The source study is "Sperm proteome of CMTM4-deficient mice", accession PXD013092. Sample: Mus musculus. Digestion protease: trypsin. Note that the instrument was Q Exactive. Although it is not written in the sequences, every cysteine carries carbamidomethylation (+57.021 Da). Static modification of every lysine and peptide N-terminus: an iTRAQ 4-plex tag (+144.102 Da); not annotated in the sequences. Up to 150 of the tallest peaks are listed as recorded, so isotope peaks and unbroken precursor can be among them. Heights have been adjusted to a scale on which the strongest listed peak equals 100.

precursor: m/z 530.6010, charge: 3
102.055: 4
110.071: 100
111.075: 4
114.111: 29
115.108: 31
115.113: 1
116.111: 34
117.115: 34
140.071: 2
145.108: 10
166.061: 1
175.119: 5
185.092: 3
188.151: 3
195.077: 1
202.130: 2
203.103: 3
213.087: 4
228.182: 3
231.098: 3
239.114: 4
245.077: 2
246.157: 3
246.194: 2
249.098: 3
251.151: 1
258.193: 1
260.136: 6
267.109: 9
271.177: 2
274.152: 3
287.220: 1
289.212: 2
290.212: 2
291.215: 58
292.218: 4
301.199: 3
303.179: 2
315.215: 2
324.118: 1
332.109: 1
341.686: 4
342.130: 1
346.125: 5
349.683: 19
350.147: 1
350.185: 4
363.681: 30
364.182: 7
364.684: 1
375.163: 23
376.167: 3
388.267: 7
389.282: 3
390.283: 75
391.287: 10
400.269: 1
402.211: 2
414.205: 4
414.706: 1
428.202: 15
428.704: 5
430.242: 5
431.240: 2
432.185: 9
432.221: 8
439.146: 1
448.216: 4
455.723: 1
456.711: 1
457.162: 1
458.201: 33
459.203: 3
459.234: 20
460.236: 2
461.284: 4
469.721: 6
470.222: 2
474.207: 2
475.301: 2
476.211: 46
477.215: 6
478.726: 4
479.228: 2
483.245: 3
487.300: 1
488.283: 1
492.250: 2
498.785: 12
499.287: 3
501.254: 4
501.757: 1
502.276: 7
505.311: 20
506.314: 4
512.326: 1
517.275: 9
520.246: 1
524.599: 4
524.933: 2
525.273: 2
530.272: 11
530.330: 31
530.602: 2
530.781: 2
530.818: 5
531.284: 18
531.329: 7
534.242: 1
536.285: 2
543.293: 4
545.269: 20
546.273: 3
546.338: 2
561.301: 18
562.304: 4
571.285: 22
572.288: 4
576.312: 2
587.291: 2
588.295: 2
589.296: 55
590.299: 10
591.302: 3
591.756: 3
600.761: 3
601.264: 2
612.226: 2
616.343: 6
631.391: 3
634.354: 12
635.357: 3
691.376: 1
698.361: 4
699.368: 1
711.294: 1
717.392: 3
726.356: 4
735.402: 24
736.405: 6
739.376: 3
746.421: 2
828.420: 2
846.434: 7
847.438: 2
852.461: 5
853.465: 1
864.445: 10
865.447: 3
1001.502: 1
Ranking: {"DDTLHETEDVK": 0.99}
Mods: only the fixed ones
Formula: C61[13C]6H108N16[15N]2O26
Share of listed intensity explained: 73%
Bond coverage: 10 of 10
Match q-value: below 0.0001
Protein match: Cytochrome b-c1 complex subunit 7 (Uqcrb, Q9D855)
Protein's organism: Mus musculus
Neutral mass: 1588.781 Da
Order taken from the database: none
Fragment matches: 102.055 (imm E), 110.071 (imm H), 111.075 (imm H M+1), 114.111 (tag reporter), 115.108 (tag reporter), 115.113 (tag reporter), 116.111 (tag reporter), 117.115 (tag reporter), 145.108 (whole tag), 203.103 (ET-CO internal), 213.087 (ET-H2O internal), 231.098 (ET internal), 239.114 (HE-CO internal), 245.077 (ED internal), 249.098 (HE-H2O internal), 251.151 (LH internal), 260.136 (b1), 267.109 (HE internal), 291.215 (y1), 292.218 (y1 M+1), 346.125 (TED internal), 363.681 (b5 2+), 364.182 (b5 2+ M+1), 364.684 (b5 2+ M+2), 375.163 (b2), 376.167 (b2 M+1), 390.283 (y2), 391.287 (y2 M+1), 428.202 (b6 2+), 428.704 (b6 2+ M+1), 448.216 (a3), 458.201 (b3-H2O), 459.203 (b3-H2O M+1), 469.721 (b7-H2O 2+), 470.222 (b7-H2O 2+ M+1), 476.211 (b3), 477.215 (b3 M+1), 478.726 (b7 2+), 479.228 (b7 2+ M+1), 487.300 (y3-H2O), 488.283 (y3-NH3), 492.250 (y7-H2O 2+), 501.254 (y7 2+), 501.757 (y7 2+ M+1), 505.311 (y3), 506.314 (y3 M+1), 524.599 (parent-H2O 3+), 524.933 (parent-H2O 3+ M+1), 530.602 (parent 3+), 534.242 (b8-H2O 2+), 561.301 (a4), 562.304 (a4 M+1), 571.285 (b4-H2O), 572.288 (b4-H2O M+1), 589.296 (b4), 590.299 (b4 M+1), 591.302 (b4 M+2), 591.756 (b9-H2O 2+), 600.761 (b9 2+), 601.264 (b9 2+ M+1), 616.343 (y4-H2O), 634.354 (y4), 635.357 (y4 M+1), 698.361 (a5), 699.368 (a5 M+1), 717.392 (y5-H2O), 726.356 (b5), 735.402 (y5), 736.405 (y5 M+1), 846.434 (y6-H2O), 847.438 (y6-H2O M+1), 864.445 (y6), 865.447 (y6 M+1), 1001.502 (y7)